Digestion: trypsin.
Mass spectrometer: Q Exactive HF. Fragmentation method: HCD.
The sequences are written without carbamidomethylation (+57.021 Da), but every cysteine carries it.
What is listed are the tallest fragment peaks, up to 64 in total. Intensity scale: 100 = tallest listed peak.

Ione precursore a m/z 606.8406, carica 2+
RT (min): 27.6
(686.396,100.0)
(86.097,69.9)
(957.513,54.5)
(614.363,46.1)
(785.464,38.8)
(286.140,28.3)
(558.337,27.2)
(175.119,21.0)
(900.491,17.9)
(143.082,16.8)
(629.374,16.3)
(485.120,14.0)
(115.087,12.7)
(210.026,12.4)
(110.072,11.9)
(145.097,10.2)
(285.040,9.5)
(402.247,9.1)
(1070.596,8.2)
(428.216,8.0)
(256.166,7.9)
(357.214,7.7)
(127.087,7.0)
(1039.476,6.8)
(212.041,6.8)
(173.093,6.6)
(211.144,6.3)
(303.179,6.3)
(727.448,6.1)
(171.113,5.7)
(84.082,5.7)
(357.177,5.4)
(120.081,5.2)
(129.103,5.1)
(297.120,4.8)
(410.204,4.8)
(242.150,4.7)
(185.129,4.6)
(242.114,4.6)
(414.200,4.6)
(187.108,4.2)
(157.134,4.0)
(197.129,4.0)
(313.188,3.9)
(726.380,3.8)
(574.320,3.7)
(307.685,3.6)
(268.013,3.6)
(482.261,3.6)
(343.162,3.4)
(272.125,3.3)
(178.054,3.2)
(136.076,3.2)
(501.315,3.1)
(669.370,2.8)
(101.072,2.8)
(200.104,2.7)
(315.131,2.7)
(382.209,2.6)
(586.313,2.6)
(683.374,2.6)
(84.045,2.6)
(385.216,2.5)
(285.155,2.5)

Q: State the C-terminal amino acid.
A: It is arginine (R).

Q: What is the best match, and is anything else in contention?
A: AALGDVGAGVVQR
Assignment confidence: 99%

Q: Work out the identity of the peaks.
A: 175.119 -> y1+ | 303.179 -> y2+ | 402.247 -> y3+ | 501.315 -> y4+ | 558.337 -> y5+ | 629.374 -> y6+ | 686.396 -> y7+ | 785.464 -> y8+ | 900.491 -> y9+ | 957.513 -> y10+ | 1070.596 -> y11+ | 143.082 -> b2+ | 256.166 -> b3+ | 313.188 -> b4+ | 428.216 -> b5+ | 385.216 -> y3-NH3+ | 669.370 -> y7-NH3+ | 410.204 -> b5-H2O+ | 115.087 -> a2+ | 157.134 -> internal AL-CO | 171.113 -> internal LG | 185.129 -> internal AL | 242.150 -> internal ALG | 272.125 -> internal GDV | 285.155 -> internal VGAG | 286.140 -> internal LGD | 343.162 -> internal DVGA | 357.177 -> internal ALGD | 84.045 -> imm Q-NH3 | 86.097 -> imm L/I | 101.072 -> imm Q

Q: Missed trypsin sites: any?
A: None present.

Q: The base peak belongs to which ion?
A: m/z 686.396 represents y7+, namely the last 7 residues (GAGVVQR), charge 1+.

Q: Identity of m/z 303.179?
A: mz=303.179; ion=y2+; description=the last 2 residues (QR), charge 1+

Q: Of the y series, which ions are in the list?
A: y1, y2, y3, y4, y5, y6, y7, y8, y9, y10 and y11.